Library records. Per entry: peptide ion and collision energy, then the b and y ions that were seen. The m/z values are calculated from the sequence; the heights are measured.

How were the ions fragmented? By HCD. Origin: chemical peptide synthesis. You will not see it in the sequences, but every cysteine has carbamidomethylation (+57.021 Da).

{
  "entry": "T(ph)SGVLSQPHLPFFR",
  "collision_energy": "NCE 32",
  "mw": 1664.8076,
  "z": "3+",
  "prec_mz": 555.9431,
  "peaks": {"175.119": [15, "y(1)"], "269.053": [3, "b(2)"], "283.658": [2, "y(4) 2+"], "408.729": [4, "y(6) 2+"], "457.256": [28, "y(7) 2+"], "564.801": [18, "y(9) 2+"], "566.309": [100, "y(4)"], "621.343": [30, "y(10) 2+"], "670.877": [31, "y(11) 2+"], "679.393": [27, "y(5)"], "699.388": [10, "y(12) 2+"], "742.904": [8, "y(13) 2+"], "816.452": [10, "y(6)"], "913.504": [48, "y(7)"], "1128.595": [8, "y(9)"]}
}

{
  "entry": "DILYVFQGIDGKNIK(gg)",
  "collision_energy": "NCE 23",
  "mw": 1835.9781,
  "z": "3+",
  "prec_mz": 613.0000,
  "peaks": {"229.118": [39, "b(2)"], "261.156": [12, "y(1)"], "342.202": [19, "b(3)"], "374.240": [2, "y(2)"], "394.717": [1, "y(6) 2+"], "479.769": [3, "y(8) 2+"], "505.266": [7, "b(4)"], "543.799": [4, "y(9) 2+"], "604.334": [4, "b(5)"], "617.333": [21, "y(10) 2+"], "666.867": [31, "y(11) 2+"], "673.399": [5, "y(5)"], "748.399": [72, "y(12) 2+"], "788.426": [13, "y(6)"], "804.941": [100, "y(13) 2+"], "901.510": [2, "y(7)"], "936.483": [4, "b(8)"], "958.532": [9, "y(8)"], "1086.590": [2, "y(9)"], "1233.659": [2, "y(10)"], "1349.710": [2, "b(12)"]}
}

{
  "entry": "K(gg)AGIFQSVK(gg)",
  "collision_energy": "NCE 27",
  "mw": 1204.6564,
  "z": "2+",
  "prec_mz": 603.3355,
  "peaks": {"261.156": [100, "y(1)"], "314.182": [13, "b(2)"], "360.224": [20, "y(2)"], "371.204": [5, "b(3)"], "423.727": [2, "b(7) 2+"], "447.256": [20, "y(3)"], "484.288": [18, "b(4)"], "575.315": [11, "y(4)"], "631.356": [11, "b(5)"], "722.383": [15, "y(5)"], "759.415": [15, "b(6)"], "835.467": [3, "y(6)"], "846.447": [12, "b(7)"], "892.489": [14, "y(7)"], "945.515": [34, "b(8)"], "963.526": [6, "y(8)"]}
}

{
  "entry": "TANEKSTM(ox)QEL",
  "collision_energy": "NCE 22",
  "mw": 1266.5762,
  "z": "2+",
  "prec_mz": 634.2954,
  "peaks": {"132.102": [3, "y(1)"], "173.092": [22, "b(2)"], "261.145": [9, "y(2)"], "287.135": [3, "b(3)"], "389.203": [12, "y(3)"], "416.178": [10, "b(4)"], "440.197": [2, "b(8) 2+"], "504.227": [19, "b(9) 2+"], "536.238": [5, "y(4)"], "544.273": [7, "b(5)"], "548.253": [16, "y(9) 2+"], "568.748": [100, "b(10) 2+"], "583.772": [3, "y(10) 2+"], "631.305": [3, "b(6)"], "637.286": [2, "y(5)"], "724.318": [5, "y(6)"], "732.352": [7, "b(7)"], "852.413": [12, "y(7)"], "879.388": [22, "b(8)"], "981.456": [5, "y(8)"], "1007.446": [22, "b(9)"], "1095.499": [22, "y(9)"], "1136.489": [7, "b(10)"]}
}

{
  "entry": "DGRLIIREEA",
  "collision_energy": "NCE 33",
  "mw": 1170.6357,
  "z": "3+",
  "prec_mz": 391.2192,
  "peaks": {"165.082": [5, "b(3) 2+"], "173.056": [3, "b(2)"], "221.624": [2, "b(4) 2+"], "329.157": [100, "b(3)"], "348.140": [1, "y(3)"], "412.759": [23, "b(7) 2+"], "442.241": [70, "b(4)"], "477.280": [17, "b(8) 2+"], "504.241": [46, "y(4)"], "528.812": [22, "y(9) 2+"], "541.801": [22, "b(9) 2+"], "555.325": [31, "b(5)"], "617.325": [79, "y(5)"], "668.409": [2, "b(6)"], "730.409": [4, "y(6)"]}
}

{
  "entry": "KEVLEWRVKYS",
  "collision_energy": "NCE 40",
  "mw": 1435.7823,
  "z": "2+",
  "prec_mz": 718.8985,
  "peaks": {"106.050": [8, "y(1)"], "258.145": [32, "b(2)"], "269.113": [8, "y(2)"], "357.213": [28, "b(3)"], "397.208": [16, "y(3)"], "470.297": [8, "b(4)"], "496.277": [16, "y(4)"], "652.378": [20, "y(5)"], "838.457": [100, "y(6)"], "967.500": [48, "y(7)"], "1040.589": [16, "b(8)"], "1080.584": [60, "y(8)"], "1168.684": [8, "b(9)"], "1179.652": [56, "y(9)"], "1308.695": [36, "y(10)"]}
}

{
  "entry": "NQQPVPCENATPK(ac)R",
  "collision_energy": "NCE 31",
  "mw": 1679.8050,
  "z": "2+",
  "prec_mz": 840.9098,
  "peaks": {"175.119": [3, "y(1)"], "243.109": [39, "b(2)"], "371.167": [33, "b(3)"], "442.277": [17, "y(3)"], "468.220": [3, "b(4)"], "543.325": [4, "y(4)"], "557.769": [23, "y(9) 2+"], "567.289": [4, "b(5)"], "614.362": [3, "y(5)"], "655.830": [3, "y(11) 2+"], "728.405": [5, "y(6)"], "857.448": [4, "y(7)"], "1017.478": [3, "y(8)"], "1114.531": [100, "y(9)"], "1213.599": [5, "y(10)"], "1310.652": [96, "y(11)"], "1438.711": [5, "y(12)"]}
}

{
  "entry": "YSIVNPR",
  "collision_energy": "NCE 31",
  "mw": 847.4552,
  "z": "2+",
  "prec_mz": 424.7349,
  "peaks": {"175.119": [8, "y(1)"], "251.103": [21, "b(2)"], "272.172": [20, "y(2)"], "364.187": [1, "b(3)"], "386.215": [30, "y(3)"], "485.283": [87, "y(4)"], "598.367": [78, "y(5)"], "685.399": [100, "y(6)"]}
}

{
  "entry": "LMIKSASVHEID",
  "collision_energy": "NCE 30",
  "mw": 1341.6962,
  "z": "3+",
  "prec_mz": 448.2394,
  "peaks": {"134.045": [73, "y(1)"], "245.132": [72, "b(2)"], "247.129": [28, "y(2)"], "415.744": [5, "b(8) 2+"], "484.273": [79, "b(9) 2+"], "493.251": [84, "y(9) 2+"], "513.230": [52, "y(4)"], "548.795": [100, "b(10) 2+"], "549.793": [58, "y(10) 2+"], "573.343": [10, "b(5)"], "612.299": [19, "y(5)"], "615.313": [49, "y(11) 2+"], "644.380": [7, "b(6)"], "699.331": [16, "y(6)"], "770.368": [12, "y(7)"], "830.480": [27, "b(8)"], "857.400": [93, "y(8)"], "985.495": [39, "y(9)"]}
}

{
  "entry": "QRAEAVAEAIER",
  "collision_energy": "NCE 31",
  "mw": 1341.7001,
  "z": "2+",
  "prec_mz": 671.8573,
  "peaks": {"175.119": [100, "y(1)"], "285.167": [24, "b(2)"], "304.162": [5, "y(2)"], "428.220": [24, "b(8) 2+"], "463.738": [19, "b(9) 2+"], "485.247": [29, "b(4)"], "488.283": [52, "y(4)"], "607.828": [10, "y(11) 2+"], "617.325": [10, "y(5)"], "655.352": [19, "b(6)"], "688.362": [38, "y(6)"], "726.389": [14, "b(7)"], "787.431": [14, "y(7)"], "855.432": [48, "b(8)"], "858.468": [33, "y(8)"], "926.469": [33, "b(9)"], "987.511": [14, "y(9)"], "1039.553": [24, "b(10)"], "1058.548": [52, "y(10)"], "1168.596": [48, "b(11)"]}
}

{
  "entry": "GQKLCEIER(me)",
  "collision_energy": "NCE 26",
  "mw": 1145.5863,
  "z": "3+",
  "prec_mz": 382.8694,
  "peaks": {"186.087": [17, "b(2)"], "189.135": [32, "y(1)"], "214.137": [2, "b(4) 2+"], "216.134": [6, "y(3) 2+"], "314.182": [2, "b(3)"], "318.177": [85, "y(2)"], "360.671": [8, "y(5) 2+"], "417.213": [2, "y(6) 2+"], "427.266": [7, "b(4)"], "431.261": [73, "y(3)"], "481.260": [100, "y(7) 2+"], "560.304": [44, "y(4)"], "587.297": [5, "b(5)"], "716.340": [12, "b(6)"], "720.334": [39, "y(5)"], "833.419": [21, "y(6)"]}
}

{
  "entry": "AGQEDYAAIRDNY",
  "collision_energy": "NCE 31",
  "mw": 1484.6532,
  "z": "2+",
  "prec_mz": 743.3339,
  "peaks": {"129.066": [17, "b(2)"], "182.081": [3, "y(1)"], "257.124": [35, "b(3)"], "296.124": [2, "y(2)"], "386.167": [16, "b(4)"], "411.151": [2, "y(3)"], "501.194": [14, "b(5)"], "567.252": [62, "y(4)"], "664.257": [6, "b(6)"], "680.336": [43, "y(5)"], "735.294": [7, "b(7)"], "751.373": [81, "y(6)"], "806.332": [6, "b(8)"], "822.410": [100, "y(7)"], "919.416": [4, "b(9)"], "985.474": [64, "y(8)"], "1075.517": [6, "b(10)"], "1100.501": [64, "y(9)"], "1190.544": [4, "b(11)"], "1229.543": [48, "y(10)"], "1304.587": [2, "b(12)"]}
}

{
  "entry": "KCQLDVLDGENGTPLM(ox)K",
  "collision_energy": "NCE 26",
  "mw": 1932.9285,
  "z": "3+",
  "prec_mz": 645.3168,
  "peaks": {"147.113": [14, "y(1)"], "252.646": [5, "y(4) 2+"], "289.133": [2, "b(2)"], "294.148": [14, "y(2)"], "323.155": [5, "b(5) 2+"], "372.689": [6, "b(6) 2+"], "388.702": [3, "y(7) 2+"], "407.232": [4, "y(3)"], "417.191": [4, "b(3)"], "429.231": [4, "b(7) 2+"], "481.734": [3, "y(9) 2+"], "486.745": [5, "b(8) 2+"], "504.285": [89, "y(4)"], "515.255": [5, "b(9) 2+"], "530.276": [8, "b(4)"], "539.248": [2, "y(10) 2+"], "579.777": [3, "b(10) 2+"], "595.790": [4, "y(11) 2+"], "605.333": [13, "y(5)"], "636.798": [5, "b(11) 2+"], "645.302": [63, "b(5)"], "662.354": [33, "y(6)"], "665.309": [13, "b(12) 2+"], "715.833": [5, "b(13) 2+"], "744.371": [100, "b(6)"], "759.379": [9, "y(14) 2+"], "764.359": [5, "b(14) 2+"], "776.397": [40, "y(7)"], "857.455": [36, "b(7)"], "905.440": [5, "y(8)"], "962.461": [14, "y(9)"], "972.482": [22, "b(8)"], "1029.503": [13, "b(9)"], "1077.488": [20, "y(10)"], "1158.546": [12, "b(10)"], "1190.572": [3, "y(11)"], "1430.658": [2, "b(13)"]}
}

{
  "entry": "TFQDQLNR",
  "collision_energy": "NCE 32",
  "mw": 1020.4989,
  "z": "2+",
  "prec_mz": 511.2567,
  "peaks": {"175.119": [15, "y(1)"], "249.123": [14, "b(2)"], "289.162": [13, "y(2)"], "377.182": [2, "b(3)"], "387.199": [2, "y(6) 2+"], "402.246": [15, "y(3)"], "460.733": [2, "y(7) 2+"], "530.305": [36, "y(4)"], "645.331": [63, "y(5)"], "773.390": [100, "y(6)"], "920.458": [6, "y(7)"]}
}